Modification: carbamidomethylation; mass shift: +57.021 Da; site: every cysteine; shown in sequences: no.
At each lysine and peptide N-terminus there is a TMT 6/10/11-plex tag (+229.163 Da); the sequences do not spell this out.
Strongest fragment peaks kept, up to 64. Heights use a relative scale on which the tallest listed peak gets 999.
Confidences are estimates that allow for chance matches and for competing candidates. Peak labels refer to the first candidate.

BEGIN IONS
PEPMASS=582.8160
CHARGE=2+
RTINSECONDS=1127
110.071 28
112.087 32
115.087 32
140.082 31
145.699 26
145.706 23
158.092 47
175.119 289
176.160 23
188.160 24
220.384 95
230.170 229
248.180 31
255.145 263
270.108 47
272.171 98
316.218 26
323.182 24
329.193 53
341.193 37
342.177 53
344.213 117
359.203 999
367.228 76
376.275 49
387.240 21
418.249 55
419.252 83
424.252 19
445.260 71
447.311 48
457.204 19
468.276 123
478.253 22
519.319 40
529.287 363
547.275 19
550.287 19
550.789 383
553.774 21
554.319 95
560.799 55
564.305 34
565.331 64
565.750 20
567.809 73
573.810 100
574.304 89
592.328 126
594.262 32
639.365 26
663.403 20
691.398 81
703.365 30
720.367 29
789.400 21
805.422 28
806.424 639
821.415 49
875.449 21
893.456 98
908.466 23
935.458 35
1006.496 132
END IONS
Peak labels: {"112.087": "imm. R-NH3", "158.092": "y1-NH3", "175.119": "y1", "230.170": "whole tag", "255.145": "y2-NH3", "272.171": "y2", "316.218": "a1", "341.193": "y3-H2O", "342.177": "y3-NH3", "344.213": "b1", "359.203": "y3", "445.260": "b2", "457.204": "y4-NH3", "573.810": "precursor-H2O(2+)", "574.304": "precursor-NH3(2+)", "592.328": "b3", "663.403": "a4", "691.398": "b4", "720.367": "y6", "789.400": "b5-NH3", "806.424": "b5", "821.415": "y7", "875.449": "b6-H2O", "893.456": "b6"}
Potential peptides:
#1 NTFVDSPR: 99%
Precursor error: +3.1 ppm
Bonds covered: 7 of 7
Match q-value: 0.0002

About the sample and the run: Sample organism: Oceanidesulfovibrio marinus. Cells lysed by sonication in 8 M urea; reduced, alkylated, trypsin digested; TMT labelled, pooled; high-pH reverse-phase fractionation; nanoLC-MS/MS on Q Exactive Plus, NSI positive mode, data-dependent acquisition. Sample conditions: run type: fraction series; strain: CS1; material: cells. The enzyme used for digestion was trypsin. Spectra from Q Exactive Plus, fragmentation method HCD.